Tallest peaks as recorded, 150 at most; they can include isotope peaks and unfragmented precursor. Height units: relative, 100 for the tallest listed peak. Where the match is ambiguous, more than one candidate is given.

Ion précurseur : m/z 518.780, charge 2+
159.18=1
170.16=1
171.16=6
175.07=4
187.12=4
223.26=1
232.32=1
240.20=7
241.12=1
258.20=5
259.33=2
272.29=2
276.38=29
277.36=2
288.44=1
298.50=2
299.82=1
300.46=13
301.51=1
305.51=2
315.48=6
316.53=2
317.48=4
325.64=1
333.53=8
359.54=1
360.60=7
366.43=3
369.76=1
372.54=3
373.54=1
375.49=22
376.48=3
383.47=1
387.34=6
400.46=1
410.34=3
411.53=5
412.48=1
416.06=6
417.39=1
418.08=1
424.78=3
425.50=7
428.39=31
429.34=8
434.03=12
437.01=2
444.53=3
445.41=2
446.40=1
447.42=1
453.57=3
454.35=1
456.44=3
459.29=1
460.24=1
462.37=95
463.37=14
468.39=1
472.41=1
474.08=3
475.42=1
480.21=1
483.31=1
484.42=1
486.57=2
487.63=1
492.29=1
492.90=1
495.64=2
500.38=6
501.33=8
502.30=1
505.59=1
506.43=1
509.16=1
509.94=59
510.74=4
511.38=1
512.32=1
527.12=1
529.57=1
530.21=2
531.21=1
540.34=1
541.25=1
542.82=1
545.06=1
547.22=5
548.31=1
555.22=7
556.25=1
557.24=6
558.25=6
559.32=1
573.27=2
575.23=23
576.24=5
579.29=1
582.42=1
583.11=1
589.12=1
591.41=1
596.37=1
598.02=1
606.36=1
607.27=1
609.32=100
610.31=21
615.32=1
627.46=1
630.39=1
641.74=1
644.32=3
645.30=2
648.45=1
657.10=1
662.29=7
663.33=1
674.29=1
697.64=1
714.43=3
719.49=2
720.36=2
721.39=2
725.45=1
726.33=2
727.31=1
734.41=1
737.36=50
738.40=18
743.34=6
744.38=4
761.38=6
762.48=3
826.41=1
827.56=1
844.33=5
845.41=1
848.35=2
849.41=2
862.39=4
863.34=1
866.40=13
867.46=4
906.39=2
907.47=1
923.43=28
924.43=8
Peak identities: 171.16 b2+; 175.07 y1+; 258.20 y2-H2O+; 428.39 b4+; 429.34 b4+ isotope; 434.03 y7++; 462.37 y4+ or y8++; 509.94 precursor-H2O++; 557.24 b5-H2O+; 575.23 b5+; 576.24 b5+ isotope; 609.32 y5+; 610.31 y5+ isotope; 644.32 b6-H2O+; 662.29 b6+; 663.33 b6+ isotope; 737.36 y6+; 738.40 y6+ isotope; 743.34 b7-H2O+; 761.38 b7+; 762.48 b7+ isotope; 844.33 b8-H2O+; 848.35 y7-H2O+; 862.39 b8+; 863.34 b8+ isotope; 866.40 y7+; 867.46 y7+ isotope; 906.39 y8-NH3+; 907.47 y8-NH3+ isotope; 923.43 y8+; 924.43 y8+ isotope
Ranked matches:
1. LGEQFSVTR (prob. 90%)
PTMs: none; Formula: C45H73N13O15; Calculated mass: 1035.5349 Da; Bond coverage: 8 of 8; Protein: 3-ketoacyl-CoA thiolase, mitochondrial (BEMITA_LOCUS1918, A0A9P0A1J3); Location: 170-178; Order not shown by the fragments: none

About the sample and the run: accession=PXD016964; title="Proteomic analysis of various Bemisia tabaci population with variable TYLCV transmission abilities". The material is from Bemisia tabaci. Experimental condition: material: whole adult insects; medium: cotton seedlings. Enzyme: trypsin. Instrument: LTQ Orbitrap Velos. Low-resolution MS/MS; allow 0.5 m/z on fragment masses.